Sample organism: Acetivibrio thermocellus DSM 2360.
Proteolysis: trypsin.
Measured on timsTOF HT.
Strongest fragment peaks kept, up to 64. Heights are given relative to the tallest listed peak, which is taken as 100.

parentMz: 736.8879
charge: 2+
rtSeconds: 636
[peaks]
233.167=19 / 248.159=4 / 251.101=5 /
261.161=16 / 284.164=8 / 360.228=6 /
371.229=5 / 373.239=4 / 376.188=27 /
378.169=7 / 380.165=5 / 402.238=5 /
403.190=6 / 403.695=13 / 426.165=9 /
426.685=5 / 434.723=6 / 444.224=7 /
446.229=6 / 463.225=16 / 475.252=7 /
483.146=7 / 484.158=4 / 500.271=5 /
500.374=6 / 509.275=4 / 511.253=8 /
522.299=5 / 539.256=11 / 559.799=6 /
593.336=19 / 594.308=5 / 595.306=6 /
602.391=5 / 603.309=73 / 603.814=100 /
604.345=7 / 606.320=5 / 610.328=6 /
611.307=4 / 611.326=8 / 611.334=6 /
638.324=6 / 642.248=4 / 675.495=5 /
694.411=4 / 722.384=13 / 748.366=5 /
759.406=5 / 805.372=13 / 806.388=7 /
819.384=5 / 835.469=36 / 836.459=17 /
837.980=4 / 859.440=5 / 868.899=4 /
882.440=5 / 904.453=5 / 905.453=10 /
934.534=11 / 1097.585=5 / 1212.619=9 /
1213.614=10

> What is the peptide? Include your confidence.
FLDYVIEAAYLR, 0.99

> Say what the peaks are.
522.299 y4; 593.336 y5 +A; 722.384 y6 +E; 835.469 y7 +I; 934.534 y8 +V; 1097.585 y9 +Y; 1212.619 y10 +D; 261.161 b2 +FL; 376.188 b3 +D; 539.256 b4 +Y; 638.324 b5 +V; 233.167 a2; 511.253 a4; 610.328 a5; 378.169 DYV internal; 1213.614 y10 isotope